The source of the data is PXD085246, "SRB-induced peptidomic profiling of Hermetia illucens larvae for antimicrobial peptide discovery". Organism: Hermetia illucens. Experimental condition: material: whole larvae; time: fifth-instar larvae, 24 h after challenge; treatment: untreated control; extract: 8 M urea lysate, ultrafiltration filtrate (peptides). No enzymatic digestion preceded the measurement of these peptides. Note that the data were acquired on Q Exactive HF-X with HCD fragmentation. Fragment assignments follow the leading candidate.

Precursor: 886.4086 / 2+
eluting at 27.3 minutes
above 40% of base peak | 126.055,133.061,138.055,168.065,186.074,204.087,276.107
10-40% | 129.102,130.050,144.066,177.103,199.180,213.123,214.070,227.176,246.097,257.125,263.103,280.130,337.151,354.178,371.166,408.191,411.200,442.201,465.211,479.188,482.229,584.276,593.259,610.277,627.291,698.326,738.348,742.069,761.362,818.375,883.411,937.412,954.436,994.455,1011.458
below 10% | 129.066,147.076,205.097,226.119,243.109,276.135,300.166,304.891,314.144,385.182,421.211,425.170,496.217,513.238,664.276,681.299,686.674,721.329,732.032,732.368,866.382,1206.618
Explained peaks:
m/z 133.06: y1
m/z 280.13: y2
m/z 337.15: y3
m/z 408.19: y4
m/z 593.26: y6
m/z 761.36: y8
m/z 818.38: y9
m/z 243.11: b3
m/z 371.17: b4
m/z 442.20: b5
m/z 627.29: b7
m/z 698.33: b8
m/z 883.41: b10
m/z 954.44: b11
m/z 1011.46: b12
m/z 263.10: y2-NH3
m/z 425.17: b5-NH3
m/z 681.30: b8-NH3
m/z 866.38: b10-NH3
m/z 937.41: b11-NH3
m/z 226.12: AGP internal
m/z 257.13: AGQ internal
m/z 276.14: AGF internal
m/z 314.14: GQAG internal
m/z 354.18: QAGP internal
m/z 385.18: QAGQ internal
Peptide: NAGQAGQAGQAGPAGQAGFN (0.99)
Mods: none | Theoretical neutral mass: 1770.8034 Da | Mass error: -0.4 ppm | Observed mass: 1770.803 Da